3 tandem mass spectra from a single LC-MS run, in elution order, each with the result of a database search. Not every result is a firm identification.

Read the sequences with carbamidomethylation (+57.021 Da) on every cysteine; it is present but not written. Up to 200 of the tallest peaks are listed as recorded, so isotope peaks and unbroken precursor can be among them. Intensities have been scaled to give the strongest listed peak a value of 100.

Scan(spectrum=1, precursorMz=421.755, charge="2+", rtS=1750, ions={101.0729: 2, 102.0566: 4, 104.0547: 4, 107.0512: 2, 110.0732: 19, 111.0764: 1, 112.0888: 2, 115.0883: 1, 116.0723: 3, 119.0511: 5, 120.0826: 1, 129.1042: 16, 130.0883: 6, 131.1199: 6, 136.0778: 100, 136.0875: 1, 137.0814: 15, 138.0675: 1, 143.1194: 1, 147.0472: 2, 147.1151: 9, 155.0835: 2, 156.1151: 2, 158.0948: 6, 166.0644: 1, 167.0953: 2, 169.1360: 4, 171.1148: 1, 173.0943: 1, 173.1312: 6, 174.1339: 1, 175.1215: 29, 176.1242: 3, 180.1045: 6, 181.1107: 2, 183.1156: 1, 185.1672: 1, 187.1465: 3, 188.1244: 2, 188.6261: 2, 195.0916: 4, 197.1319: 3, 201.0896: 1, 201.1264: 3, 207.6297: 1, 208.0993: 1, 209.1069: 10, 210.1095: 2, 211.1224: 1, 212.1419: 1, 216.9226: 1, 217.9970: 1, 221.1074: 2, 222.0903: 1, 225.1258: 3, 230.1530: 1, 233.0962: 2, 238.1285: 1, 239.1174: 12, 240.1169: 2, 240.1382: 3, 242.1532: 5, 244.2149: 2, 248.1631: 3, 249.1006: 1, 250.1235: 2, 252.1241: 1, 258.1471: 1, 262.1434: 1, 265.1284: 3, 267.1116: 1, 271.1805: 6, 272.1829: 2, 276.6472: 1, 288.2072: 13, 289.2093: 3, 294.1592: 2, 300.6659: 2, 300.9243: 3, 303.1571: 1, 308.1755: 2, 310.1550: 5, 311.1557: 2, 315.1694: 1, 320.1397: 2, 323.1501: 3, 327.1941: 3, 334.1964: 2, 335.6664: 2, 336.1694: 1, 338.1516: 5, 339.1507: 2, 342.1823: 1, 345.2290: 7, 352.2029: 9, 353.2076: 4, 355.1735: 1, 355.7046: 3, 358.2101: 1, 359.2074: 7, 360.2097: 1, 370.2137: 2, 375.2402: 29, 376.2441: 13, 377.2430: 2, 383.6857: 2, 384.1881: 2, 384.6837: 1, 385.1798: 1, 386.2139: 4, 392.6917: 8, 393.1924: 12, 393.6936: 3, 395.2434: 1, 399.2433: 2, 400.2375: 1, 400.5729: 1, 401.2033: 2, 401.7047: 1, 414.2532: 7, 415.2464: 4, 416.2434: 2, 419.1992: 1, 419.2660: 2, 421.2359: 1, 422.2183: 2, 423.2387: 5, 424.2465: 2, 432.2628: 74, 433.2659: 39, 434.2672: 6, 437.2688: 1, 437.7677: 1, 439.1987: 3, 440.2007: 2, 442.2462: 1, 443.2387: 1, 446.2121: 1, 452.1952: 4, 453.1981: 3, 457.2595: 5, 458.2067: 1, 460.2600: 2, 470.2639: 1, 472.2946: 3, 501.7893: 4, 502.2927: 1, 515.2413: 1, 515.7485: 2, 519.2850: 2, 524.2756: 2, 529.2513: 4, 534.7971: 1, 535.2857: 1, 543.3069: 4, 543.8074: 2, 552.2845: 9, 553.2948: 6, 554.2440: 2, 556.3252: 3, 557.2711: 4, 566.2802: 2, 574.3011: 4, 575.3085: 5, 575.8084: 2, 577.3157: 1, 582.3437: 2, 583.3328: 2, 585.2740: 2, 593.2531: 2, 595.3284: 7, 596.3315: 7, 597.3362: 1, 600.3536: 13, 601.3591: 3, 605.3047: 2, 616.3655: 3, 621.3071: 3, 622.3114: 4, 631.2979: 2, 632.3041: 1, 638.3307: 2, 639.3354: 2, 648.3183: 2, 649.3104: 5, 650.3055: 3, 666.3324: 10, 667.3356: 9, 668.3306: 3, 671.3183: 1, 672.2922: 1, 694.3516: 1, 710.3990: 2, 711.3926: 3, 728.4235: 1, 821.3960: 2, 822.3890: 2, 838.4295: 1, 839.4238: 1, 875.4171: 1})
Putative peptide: no peptide assigned

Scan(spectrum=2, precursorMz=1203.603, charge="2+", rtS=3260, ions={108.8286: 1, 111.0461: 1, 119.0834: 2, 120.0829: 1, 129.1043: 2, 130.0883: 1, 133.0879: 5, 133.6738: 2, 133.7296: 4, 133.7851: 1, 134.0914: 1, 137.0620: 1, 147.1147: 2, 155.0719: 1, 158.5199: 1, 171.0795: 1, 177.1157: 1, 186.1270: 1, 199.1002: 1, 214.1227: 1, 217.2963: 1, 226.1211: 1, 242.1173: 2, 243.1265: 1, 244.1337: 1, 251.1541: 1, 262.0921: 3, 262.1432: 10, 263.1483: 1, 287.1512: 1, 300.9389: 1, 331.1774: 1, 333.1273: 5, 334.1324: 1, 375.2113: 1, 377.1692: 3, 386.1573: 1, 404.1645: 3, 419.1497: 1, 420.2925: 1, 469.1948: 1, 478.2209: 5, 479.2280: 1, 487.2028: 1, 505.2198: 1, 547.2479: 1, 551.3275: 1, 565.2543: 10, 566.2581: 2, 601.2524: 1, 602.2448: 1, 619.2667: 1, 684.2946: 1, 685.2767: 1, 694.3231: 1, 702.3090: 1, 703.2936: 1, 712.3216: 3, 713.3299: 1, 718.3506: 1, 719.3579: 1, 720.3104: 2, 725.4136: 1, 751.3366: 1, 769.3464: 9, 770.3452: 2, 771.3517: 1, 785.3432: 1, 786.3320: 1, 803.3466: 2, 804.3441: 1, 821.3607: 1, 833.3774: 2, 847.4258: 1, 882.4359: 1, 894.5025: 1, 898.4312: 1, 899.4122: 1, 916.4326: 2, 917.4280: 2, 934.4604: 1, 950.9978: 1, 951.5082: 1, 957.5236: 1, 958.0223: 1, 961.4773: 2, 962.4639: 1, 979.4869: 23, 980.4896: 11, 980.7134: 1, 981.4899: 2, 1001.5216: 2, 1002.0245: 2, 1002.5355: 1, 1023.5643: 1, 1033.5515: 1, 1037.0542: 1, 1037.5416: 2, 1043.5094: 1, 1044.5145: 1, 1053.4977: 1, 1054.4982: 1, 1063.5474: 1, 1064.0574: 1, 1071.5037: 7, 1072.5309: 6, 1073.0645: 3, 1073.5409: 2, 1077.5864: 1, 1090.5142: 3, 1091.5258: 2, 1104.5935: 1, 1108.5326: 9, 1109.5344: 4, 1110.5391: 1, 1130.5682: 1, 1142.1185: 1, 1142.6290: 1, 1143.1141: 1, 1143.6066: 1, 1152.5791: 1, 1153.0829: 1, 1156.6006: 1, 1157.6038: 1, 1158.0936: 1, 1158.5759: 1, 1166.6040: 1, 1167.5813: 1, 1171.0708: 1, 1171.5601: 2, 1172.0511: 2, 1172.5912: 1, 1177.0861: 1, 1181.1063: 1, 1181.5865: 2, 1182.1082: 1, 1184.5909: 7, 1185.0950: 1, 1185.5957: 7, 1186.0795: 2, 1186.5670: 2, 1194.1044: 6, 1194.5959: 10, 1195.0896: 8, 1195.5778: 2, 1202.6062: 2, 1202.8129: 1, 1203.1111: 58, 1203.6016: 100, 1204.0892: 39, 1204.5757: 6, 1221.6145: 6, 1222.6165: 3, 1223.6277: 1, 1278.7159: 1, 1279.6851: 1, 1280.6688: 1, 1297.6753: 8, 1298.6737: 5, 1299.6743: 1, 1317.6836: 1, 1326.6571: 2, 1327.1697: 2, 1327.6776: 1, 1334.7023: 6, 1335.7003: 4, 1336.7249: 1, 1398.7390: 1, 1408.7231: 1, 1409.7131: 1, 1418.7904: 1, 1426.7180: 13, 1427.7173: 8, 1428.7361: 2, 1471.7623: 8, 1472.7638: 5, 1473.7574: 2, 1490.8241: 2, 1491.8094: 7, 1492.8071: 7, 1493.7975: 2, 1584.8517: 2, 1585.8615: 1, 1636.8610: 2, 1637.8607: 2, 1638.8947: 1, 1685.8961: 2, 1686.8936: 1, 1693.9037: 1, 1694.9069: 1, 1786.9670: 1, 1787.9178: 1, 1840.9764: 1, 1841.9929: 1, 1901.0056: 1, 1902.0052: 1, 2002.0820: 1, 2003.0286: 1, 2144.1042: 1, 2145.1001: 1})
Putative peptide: TCAATNTTLHLIEPLGFSTDDK isolated at M+1
Reliability: confident
Theoretical neutral mass: 2404.1580 Da
Residues whose order the peaks leave open: N6-T7
Ions assigned:
120.0829 immonium F
129.1043 y1-H2O
130.0883 y1-NH3
147.1147 y1
244.1337 y2-H2O
251.1541 internal-LH
262.0921 b2
262.1432 y2
263.1483 y2 M+1
333.1273 b3
334.1324 b3 M+1
377.1692 y3
386.1573 b4-H2O
404.1645 b4
419.1497 internal-STDD
478.2209 y4
479.2280 y4 M+1
487.2028 b5-H2O
547.2479 y5-H2O
565.2543 y5
566.2581 y5 M+1
601.2524 b6-H2O
712.3216 y6
713.3299 y6 M+1
720.3104 b7
751.3366 y7-H2O
769.3464 y7
770.3452 y7 M+1
771.3517 y7 M+2
803.3466 b8-H2O
804.3441 b8-H2O M+1
821.3607 b8
882.4359 y8
916.4326 b9-H2O
917.4280 b9-H2O M+1
950.9978 y17 2+
961.4773 y9-H2O
962.4639 y9-NH3
979.4869 y9
980.4896 y9 M+1
981.4899 y9 M+2
1001.5216 y18 2+
1002.0245 y18 2+ M+1
1043.5094 a10
1044.5145 a10 M+1
1053.4977 b10-H2O
1054.4982 b10-H2O M+1
1071.5037 b10
1072.5309 b20 2+
1090.5142 y10-H2O
1091.5258 y10-H2O M+1
1108.5326 y10
1109.5344 y10 M+1
1110.5391 y10 M+2
1152.5791 y21 2+
1153.0829 y21 2+ M+1
1156.6006 a11
1157.6038 a11 M+1
1184.5909 b11
1185.5957 b11 M+1
1194.1044 prec-H2O 2+
1194.5959 prec-NH3 2+
1195.0896 prec-NH3 2+ M+1
1221.6145 y11
1222.6165 y11 M+1
1223.6277 y11 M+2
1297.6753 b12
1298.6737 b12 M+1
1299.6743 b12 M+2
1317.6836 y12-NH3
1334.7023 y12
1335.7003 y12 M+1
1426.7180 b13
1427.7173 b13 M+1
1471.7623 y13
1472.7638 y13 M+1
1473.7574 y13 M+2
1584.8517 y14
1585.8615 y14 M+1
1636.8610 b15
1637.8607 b15 M+1
1685.8961 y15
1686.8936 y15 M+1
1901.0056 y17
1902.0052 y17 M+1
2144.1042 y20
2145.1001 y20 M+1

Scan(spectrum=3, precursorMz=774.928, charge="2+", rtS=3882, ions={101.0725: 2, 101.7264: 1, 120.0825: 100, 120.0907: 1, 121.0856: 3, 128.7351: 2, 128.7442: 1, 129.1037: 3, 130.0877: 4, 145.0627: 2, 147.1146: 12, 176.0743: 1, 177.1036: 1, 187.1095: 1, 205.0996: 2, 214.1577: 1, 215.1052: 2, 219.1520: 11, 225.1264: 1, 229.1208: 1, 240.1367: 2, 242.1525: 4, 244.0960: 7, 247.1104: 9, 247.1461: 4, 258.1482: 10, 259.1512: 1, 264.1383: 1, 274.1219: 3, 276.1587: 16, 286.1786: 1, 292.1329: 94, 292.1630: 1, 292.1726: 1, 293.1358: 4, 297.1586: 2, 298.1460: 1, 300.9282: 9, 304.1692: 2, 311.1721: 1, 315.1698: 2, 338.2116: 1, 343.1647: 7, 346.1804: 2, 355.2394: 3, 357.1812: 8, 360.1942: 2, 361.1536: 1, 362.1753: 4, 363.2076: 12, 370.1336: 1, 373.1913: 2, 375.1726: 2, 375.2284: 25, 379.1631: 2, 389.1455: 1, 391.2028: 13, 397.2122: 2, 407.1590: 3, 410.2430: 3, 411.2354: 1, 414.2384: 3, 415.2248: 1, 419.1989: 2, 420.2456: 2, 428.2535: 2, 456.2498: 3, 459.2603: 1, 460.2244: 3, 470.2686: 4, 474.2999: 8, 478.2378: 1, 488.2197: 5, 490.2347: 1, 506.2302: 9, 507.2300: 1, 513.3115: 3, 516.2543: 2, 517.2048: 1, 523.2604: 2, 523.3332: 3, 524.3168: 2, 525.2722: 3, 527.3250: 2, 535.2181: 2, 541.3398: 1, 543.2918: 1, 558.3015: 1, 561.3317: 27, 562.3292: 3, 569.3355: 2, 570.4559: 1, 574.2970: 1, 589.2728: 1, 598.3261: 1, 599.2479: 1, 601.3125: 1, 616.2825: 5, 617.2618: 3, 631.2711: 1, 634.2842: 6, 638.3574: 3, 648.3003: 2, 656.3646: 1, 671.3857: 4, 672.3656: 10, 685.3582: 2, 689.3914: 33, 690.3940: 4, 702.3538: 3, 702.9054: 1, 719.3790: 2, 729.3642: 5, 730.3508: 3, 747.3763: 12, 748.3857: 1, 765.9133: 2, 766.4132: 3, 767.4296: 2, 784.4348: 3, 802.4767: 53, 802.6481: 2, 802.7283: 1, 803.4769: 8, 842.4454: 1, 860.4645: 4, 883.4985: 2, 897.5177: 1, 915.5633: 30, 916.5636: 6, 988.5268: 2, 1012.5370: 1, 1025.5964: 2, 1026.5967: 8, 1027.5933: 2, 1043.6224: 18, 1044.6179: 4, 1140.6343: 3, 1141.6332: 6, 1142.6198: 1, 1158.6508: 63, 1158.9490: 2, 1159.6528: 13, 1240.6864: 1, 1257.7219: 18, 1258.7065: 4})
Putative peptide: KQ[+0.9840]GIVGDAVASLFDK
Reliability: doubtful
Ions assigned:
120.0825 immonium F
121.0856 immonium F M+1
129.1037 y1-H2O
130.0877 y1-NH3
147.1146 y1
240.1367 b2-H2O
258.1482 b2
259.1512 b2 M+1
297.1586 b3-H2O
298.1460 b3-NH3
315.1698 b3
391.2028 y3-H2O
410.2430 b4-H2O
428.2535 b4
527.3250 b5
765.9133 prec-H2O 2+
766.4132 prec-NH3 2+
1140.6343 b12

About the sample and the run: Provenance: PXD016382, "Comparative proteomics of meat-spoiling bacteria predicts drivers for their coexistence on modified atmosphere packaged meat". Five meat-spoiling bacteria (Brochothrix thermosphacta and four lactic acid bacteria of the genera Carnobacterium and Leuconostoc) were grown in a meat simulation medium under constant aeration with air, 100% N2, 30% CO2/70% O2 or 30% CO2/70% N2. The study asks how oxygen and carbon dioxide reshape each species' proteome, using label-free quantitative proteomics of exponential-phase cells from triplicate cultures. Recorded for this sample: material: bacterial cells; medium: meat simulation medium; time: exponential growth phase. Protease used: trypsin. Note that the data were acquired on Q Exactive HF-X with HCD fragmentation.